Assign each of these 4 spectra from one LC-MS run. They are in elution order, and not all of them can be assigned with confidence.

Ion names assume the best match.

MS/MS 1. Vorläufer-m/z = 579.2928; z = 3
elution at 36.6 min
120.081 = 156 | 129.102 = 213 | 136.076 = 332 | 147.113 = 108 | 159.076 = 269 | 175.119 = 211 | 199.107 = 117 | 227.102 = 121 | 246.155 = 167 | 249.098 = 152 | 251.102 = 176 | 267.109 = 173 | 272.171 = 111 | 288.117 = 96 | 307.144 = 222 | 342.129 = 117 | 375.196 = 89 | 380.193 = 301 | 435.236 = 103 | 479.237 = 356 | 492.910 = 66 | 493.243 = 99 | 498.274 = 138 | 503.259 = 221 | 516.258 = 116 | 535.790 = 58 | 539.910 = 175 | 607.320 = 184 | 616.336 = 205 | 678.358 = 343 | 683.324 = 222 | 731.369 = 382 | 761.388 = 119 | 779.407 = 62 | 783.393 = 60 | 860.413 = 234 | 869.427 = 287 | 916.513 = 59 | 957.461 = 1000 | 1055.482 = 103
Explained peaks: y1 (175.119) | y2 (246.155) | y3 (375.196) | y4 (503.259) | y5 (616.336) | y6 (731.369) | y7 (860.413) | y8 (957.461) | y8²⁺ (479.237) | b2 (267.109) | b3 (380.193) | b5 (607.320) | b6 (678.358) | b7 (779.407) | b2-H2O (249.098) | b7-H2O (761.388) | internal-TP (199.107) | internal-PE (227.102) | internal-PEN(+0.98) (342.129)
Proposed peptide: EHLVQATPEN(+0.98)LQEAR (0.99)
Backbone bonds with an ion: 12 of 14; Residues whose order the peaks leave open: E1-H2, V4-Q5

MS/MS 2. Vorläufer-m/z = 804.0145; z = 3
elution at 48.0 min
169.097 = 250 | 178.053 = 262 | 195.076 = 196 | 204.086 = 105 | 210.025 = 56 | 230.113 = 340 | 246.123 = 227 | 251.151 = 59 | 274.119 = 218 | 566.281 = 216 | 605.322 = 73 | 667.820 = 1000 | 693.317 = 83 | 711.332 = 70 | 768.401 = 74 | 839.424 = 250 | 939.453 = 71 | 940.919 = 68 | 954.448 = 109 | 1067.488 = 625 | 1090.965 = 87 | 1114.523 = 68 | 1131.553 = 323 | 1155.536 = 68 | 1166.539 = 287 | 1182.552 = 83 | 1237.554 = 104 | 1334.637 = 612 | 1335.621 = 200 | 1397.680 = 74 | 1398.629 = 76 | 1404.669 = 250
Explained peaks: y5 (605.322) | y7 (839.424) | y8 (954.448) | y10 (1182.552) | y12 (1398.629) | y18²⁺ (1090.965) | b2 (230.113)
Proposed peptide: TQFNNN(+0.98)EYSQ(+0.98)DLDAYNTKDK (0.25); or TQFN(+0.98)NNEYSQ(+0.98)DLDAYNTKDK (0.25); or TQFNN(+0.98)NEYSQ(+0.98)DLDAYNTKDK (0.25)
The doubt is over which residue is modified.

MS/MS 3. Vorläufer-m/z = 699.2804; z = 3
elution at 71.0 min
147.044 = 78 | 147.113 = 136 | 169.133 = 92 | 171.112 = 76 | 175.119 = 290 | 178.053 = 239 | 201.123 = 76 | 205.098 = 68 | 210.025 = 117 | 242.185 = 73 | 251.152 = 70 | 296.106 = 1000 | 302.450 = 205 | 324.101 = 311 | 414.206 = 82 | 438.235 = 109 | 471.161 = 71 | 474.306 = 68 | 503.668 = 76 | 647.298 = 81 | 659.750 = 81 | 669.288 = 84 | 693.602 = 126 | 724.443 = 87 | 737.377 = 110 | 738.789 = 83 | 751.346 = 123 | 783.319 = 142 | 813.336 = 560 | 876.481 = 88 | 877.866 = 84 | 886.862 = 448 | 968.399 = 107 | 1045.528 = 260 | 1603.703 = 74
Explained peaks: y1 (175.119) | y6 (751.346) | y13²⁺ (813.336) | y14²⁺ (886.862) | y15²⁺ (968.399) | b2 (324.101) | y14-H2O²⁺ (877.866) | a2 (296.106) | precursor-NH3³⁺ (693.602)
Proposed peptide: C(+57.02)YFPYLENGYNQNYGR with a calcium ion in place of two protons (+37.947 Da) (unlocalised) (0.40)

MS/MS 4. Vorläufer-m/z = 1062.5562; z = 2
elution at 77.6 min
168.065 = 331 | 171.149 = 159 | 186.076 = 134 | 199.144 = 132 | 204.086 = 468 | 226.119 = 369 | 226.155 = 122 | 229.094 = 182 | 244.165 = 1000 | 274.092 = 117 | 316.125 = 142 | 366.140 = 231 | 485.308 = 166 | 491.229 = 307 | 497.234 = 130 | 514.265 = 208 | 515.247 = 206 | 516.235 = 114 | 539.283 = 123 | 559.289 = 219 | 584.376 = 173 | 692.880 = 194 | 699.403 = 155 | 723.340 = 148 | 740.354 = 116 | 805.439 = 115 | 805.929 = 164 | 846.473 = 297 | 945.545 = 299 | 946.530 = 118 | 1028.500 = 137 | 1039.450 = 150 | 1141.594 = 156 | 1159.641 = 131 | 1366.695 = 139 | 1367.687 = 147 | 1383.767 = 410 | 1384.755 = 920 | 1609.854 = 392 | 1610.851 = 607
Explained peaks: y2 (244.165) | y4 (485.308) | y5 (584.376) | y6 (699.403) | y7 (846.473) | y8 (945.545) | y10 (1159.641) | y12 (1384.755) | y12²⁺ (692.880) | y14 (1609.854) | y14²⁺ (805.439) | b2 (199.144) | b5 (515.247) | b7 (740.354) | y2-H2O (226.155) | b5-H2O (497.234) | b7-NH3 (723.340) | a2 (171.149) | internal-PQ (226.119) | internal-PQN(+0.98)VV (539.283) | y14 13C (1610.851)
Proposed peptide: VVN(+0.98)NSPQPQN(+0.98)VVFDVQIPK (0.45); or VVNN(+0.98)SPQPQN(+0.98)VVFDVQIPK (0.30); or VVNNSPQ(+0.98)PQN(+0.98)VVFDVQIPK (0.15)
The doubt is over which residue is modified.

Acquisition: Organism(s): Homo sapiens. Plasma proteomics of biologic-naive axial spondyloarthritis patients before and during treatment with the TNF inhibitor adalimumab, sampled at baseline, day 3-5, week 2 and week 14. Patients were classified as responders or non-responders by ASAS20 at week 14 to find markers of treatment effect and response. The sample: material: depleted plasma; treatment: adalimumab; clinical group: axial spondyloarthritis, non-responder. Digest: trypsin. MS instrument: Q Exactive HF.